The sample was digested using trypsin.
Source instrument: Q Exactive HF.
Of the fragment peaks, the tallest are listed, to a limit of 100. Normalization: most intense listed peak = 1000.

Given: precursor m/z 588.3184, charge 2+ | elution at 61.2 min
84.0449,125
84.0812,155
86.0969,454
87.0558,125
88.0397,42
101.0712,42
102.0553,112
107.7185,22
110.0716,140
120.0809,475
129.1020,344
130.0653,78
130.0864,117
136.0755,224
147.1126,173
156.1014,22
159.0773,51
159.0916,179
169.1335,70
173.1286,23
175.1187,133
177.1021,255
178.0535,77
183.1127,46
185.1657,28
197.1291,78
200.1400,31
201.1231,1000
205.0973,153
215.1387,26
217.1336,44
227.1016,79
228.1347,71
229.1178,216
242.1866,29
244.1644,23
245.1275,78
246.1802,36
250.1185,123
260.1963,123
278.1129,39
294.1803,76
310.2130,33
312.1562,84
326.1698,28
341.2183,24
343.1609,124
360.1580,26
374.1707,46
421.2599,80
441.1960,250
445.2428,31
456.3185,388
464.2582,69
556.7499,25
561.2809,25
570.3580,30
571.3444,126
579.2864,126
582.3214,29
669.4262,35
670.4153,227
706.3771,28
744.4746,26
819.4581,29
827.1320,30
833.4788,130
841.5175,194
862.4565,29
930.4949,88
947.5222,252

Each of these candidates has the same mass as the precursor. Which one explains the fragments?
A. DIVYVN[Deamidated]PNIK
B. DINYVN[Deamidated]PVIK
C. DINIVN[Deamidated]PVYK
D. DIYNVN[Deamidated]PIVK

B.

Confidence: 99%
Fragment annotation:
147.11 y_1
260.20 y_2
456.32 y_4
571.34 y_5
670.42 y_6
833.48 y_7
947.52 y_8
229.12 b_2
343.16 b_3
129.10 y_1-H2O
130.09 y_1-NH3
242.19 y_2-H2O
930.49 y_8-NH3
88.04 a_1
201.12 a_2
169.13 int(PV-CO)
197.13 int(PV)
200.14 int(IN-CO)
228.13 int(IN)
250.12 int(NY-CO)
278.11 int(NY)
310.21 int(PVI)
312.16 int(VN[Deamidated]P)
84.08 immonium K-NH3
86.10 immonium L/I
87.06 immonium N
136.08 immonium Y